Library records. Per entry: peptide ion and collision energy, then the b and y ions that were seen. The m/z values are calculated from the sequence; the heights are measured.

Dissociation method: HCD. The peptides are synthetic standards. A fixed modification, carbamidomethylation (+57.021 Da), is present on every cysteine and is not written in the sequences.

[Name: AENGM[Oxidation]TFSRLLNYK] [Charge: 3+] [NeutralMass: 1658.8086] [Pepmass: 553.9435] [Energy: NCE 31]
m/e,Abund,annotation
147.11,0.260,y1
201.09,0.500,b2
310.18,0.210,y2
424.22,0.140,y3
447.26,0.080,y7(2+)
520.80,0.070,y8(2+)
537.30,0.030,y4
571.32,0.210,y9(2+)
644.84,0.110,y10(2+)
673.35,0.410,y11(2+)
730.37,1.000,y12(2+)
794.89,0.160,y13(2+)
893.52,0.060,y7
1040.59,0.060,y8
1141.64,0.040,y9

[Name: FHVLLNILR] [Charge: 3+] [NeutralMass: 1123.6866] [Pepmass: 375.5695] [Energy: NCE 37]
m/e,Abund,annotation
175.12,0.470,y1
285.13,1.000,b2
288.20,0.470,y2
384.20,0.830,b3
401.29,0.160,y3
497.29,0.100,b4
515.33,0.160,y4
610.37,0.020,b5

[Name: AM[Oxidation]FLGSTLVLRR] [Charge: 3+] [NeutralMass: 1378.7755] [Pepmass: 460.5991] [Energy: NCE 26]
m/e,Abund,annotation
175.12,0.030,y1
219.08,0.220,b2
366.15,0.060,b3
422.77,0.020,y7(2+)
451.28,0.330,y8(2+)
507.82,0.290,y9(2+)
581.36,1.000,y10(2+)
654.88,0.040,y11(2+)

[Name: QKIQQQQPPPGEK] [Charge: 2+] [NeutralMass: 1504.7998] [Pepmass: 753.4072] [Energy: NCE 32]
m/e,Abund,annotation
147.11,0.020,y1
257.16,0.070,b2
370.24,0.110,b3
430.23,0.170,y4
527.28,0.330,y5
624.34,1.000,y6
625.33,0.190,y11(2+)
689.38,0.050,y12(2+)
752.39,0.030,y7
880.45,0.100,y8
882.48,0.090,b7
1008.51,0.090,y9
1136.57,0.150,y10
1249.65,0.110,y11

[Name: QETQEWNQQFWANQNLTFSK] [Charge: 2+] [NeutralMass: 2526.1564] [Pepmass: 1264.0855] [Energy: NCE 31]
m/e,Abund,annotation
147.11,0.060,y1
234.14,0.420,y2
258.11,0.400,b2
359.16,0.580,b3
381.21,0.490,y3
482.26,0.920,y4
487.21,0.140,b4
595.34,0.290,y5
616.26,0.300,b5
709.39,0.430,y6
802.34,0.060,b6
837.45,0.260,y7
916.38,0.150,b7
951.49,0.600,y8
1022.53,1.000,y9
1044.44,0.140,b8
1208.61,0.670,y10
1355.67,0.440,y11
1483.73,0.200,y12
1725.83,0.150,y14

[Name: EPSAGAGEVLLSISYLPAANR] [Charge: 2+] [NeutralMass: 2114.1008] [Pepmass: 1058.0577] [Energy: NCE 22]
m/e,Abund,annotation
289.16,0.056,y2
360.20,0.056,y3
513.23,0.056,b6
528.29,1.000,y5
641.37,0.278,y6
699.29,0.056,b8
798.36,0.111,b9
804.44,0.167,y7
891.47,0.444,y8
911.45,0.083,b10
1004.55,0.167,y9
1024.53,0.167,b11
1091.58,0.444,y10
1111.56,0.056,b12
1204.67,0.222,y11
1224.65,0.028,b13
1317.75,0.222,y12
1416.82,0.083,y13
1587.83,0.111,b16
1602.89,0.083,y15
1730.94,0.028,y17

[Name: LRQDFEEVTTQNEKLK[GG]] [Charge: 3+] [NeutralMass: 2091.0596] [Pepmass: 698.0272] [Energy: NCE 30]
m/e,Abund,annotation
261.16,0.240,y1
270.19,0.030,b2
374.24,0.150,y2
395.20,0.070,b6(2+)
398.25,0.020,b3
437.24,0.030,y6(2+)
459.72,0.220,b7(2+)
487.77,0.070,y7(2+)
502.33,0.160,y3
509.25,0.110,b8(2+)
513.28,0.110,b4
538.29,0.060,y8(2+)
559.78,0.180,b9(2+)
631.38,0.160,y4
660.35,0.180,b5
674.33,0.010,b11(2+)
745.42,0.440,y5
789.39,0.300,b6
790.40,0.110,y12(2+)
795.87,0.030,b13(2+)
873.48,0.180,y6
916.46,0.090,b15(2+)
918.43,1.000,b7
974.53,0.310,y7
1017.50,0.470,b8
1075.57,0.250,y8
1118.55,0.150,b9
1174.64,0.020,y9
1219.60,0.050,b10
1347.65,0.020,b11

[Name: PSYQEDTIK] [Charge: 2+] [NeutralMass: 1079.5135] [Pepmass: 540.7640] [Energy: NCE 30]
m/e,Abund,annotation
147.11,0.220,y1
185.09,0.320,b2
260.20,0.050,y2
348.16,0.050,b3
361.24,0.150,y3
448.72,0.030,y7(2+)
476.21,0.060,b4
476.27,0.080,y4
605.31,0.170,y5
720.28,0.100,b6
733.37,0.240,y6
821.33,0.070,b7
896.44,0.650,y7
934.42,0.010,b8
983.47,1.000,y8

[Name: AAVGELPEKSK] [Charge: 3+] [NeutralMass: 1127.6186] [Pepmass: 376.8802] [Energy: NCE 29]
m/e,Abund,annotation
143.08,0.250,b2
147.11,0.140,y1
234.14,0.060,y2
242.15,0.020,b3
294.67,0.160,y5(2+)
299.17,0.010,b4
351.21,0.110,y6(2+)
362.24,0.130,y3
444.25,0.200,y8(2+)
491.28,0.050,y4
493.78,0.120,y9(2+)
529.30,0.070,y10(2+)
588.34,1.000,y5
701.42,0.180,y6
830.46,0.050,y7
887.48,0.330,y8

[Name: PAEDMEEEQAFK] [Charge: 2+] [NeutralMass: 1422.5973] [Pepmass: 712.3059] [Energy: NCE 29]
m/e,Abund,annotation
147.11,0.280,y1
169.10,0.750,b2
294.18,0.130,y2
298.14,0.490,b3
365.22,0.100,y3
413.17,0.430,b4
544.21,0.130,b5
622.32,0.160,y5
673.25,0.090,b6
751.36,0.140,y6
802.29,0.120,b7
880.40,0.480,y7
1011.45,0.610,y8
1126.47,0.640,y9
1255.51,1.000,y10
1326.55,0.820,y11

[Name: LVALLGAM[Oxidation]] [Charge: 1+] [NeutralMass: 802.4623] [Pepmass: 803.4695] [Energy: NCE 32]
m/e,Abund,annotation
166.05,0.340,y1
213.16,0.250,b2
237.09,0.190,y2
284.20,1.000,b3
294.11,0.310,y3
397.28,0.420,b4
407.20,0.420,y4
510.36,0.030,b5
520.28,0.100,y5
567.39,0.040,b6
591.32,0.030,y6
638.42,0.020,b7

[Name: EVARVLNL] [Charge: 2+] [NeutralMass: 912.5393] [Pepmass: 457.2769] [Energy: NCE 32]
m/e,Abund,annotation
132.10,0.644,y1
229.12,0.448,b2
246.14,0.230,y2
456.26,0.195,b4
555.32,0.264,b5
614.40,0.126,y5
668.41,0.402,b6
685.44,1.000,y6
782.45,0.368,b7

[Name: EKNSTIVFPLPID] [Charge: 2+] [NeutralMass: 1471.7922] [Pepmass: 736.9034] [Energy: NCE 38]
m/e,Abund,annotation
247.13,0.170,y2
258.14,0.040,b2
344.18,1.000,y3
372.19,0.040,b3
457.27,0.050,y4
459.22,0.020,b4
554.32,0.050,y5
560.27,0.020,b5
673.35,0.040,b6
701.39,0.050,y6
772.42,0.060,b7
919.49,0.080,b8
1016.54,0.010,b9
1101.62,0.020,y10
1129.63,0.050,b10